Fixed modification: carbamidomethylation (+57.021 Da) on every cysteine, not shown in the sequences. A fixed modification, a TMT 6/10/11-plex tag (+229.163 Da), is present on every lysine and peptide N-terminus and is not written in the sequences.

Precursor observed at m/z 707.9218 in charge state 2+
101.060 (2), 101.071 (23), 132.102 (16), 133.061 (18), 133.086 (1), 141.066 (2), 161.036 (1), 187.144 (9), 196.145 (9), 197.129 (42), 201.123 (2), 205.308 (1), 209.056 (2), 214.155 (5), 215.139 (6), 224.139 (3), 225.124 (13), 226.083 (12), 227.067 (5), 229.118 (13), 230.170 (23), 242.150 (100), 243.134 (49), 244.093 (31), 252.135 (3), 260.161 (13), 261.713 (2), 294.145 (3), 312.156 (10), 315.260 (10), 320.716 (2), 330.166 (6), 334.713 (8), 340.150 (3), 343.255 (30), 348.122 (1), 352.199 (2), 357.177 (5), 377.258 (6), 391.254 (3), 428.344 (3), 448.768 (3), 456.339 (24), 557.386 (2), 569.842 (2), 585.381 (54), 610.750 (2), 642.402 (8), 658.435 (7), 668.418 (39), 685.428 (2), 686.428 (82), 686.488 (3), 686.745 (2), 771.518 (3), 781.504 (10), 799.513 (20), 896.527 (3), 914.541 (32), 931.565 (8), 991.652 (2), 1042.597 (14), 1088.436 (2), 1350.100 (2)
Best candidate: LLETIDQLQL
Confidence in the match: firm
Modified residues: only the fixed ones; Calculated mass: 1413.8282 Da; Bond coverage: 9 of 9; From protein: Alpha-actinin-3 (Actn3, O88990); Residues: 516-525; Taxon: Mus musculus; Neutral mass: 1413.829 Da; Cleavage: one end was not made by the enzyme; Order not shown by the fragments: none
Fragment annotation:
- immonium Q, 101.071
- y1, 132.102
- int. TI-CO, 187.144
- int. TI-H2O, 197.129
- int. ID-CO, 201.123
- int. TI, 215.139
- int. ID, 229.118
- tag ion, 230.170
- y2-H2O, 242.150
- y2-NH3, 243.134
- int. DQ, 244.093
- y2, 260.161
- int. TID-H2O, 312.156
- a1, 315.260
- int. TID, 330.166
- b1, 343.255
- int. IDQ, 357.177
- a2, 428.344
- b2, 456.339
- a3, 557.386
- b3, 585.381
- a4, 658.435
- b4-H2O, 668.418
- b4, 686.428
- a5, 771.518
- b5-H2O, 781.504
- b5, 799.513
- b6-H2O, 896.527
- b6, 914.541
- b7, 1042.597

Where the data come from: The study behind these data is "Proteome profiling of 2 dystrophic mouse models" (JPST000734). The origin of the sample is Mus musculus. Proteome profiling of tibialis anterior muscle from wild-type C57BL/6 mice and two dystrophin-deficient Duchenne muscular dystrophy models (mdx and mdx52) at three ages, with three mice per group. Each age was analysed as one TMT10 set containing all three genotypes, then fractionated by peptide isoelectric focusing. Recorded for this sample: strain: C57BL/6 background; material: tibialis anterior muscle; health: mixed: healthy and Duchenne muscular dystrophy models; multiplexed genotypes: wild type, mdx, mdx52 (3 mice each); fraction: IEF fraction 02. Cleaved with trypsin. The instrument in this experiment was Q Exactive; ions were fragmented by HCD.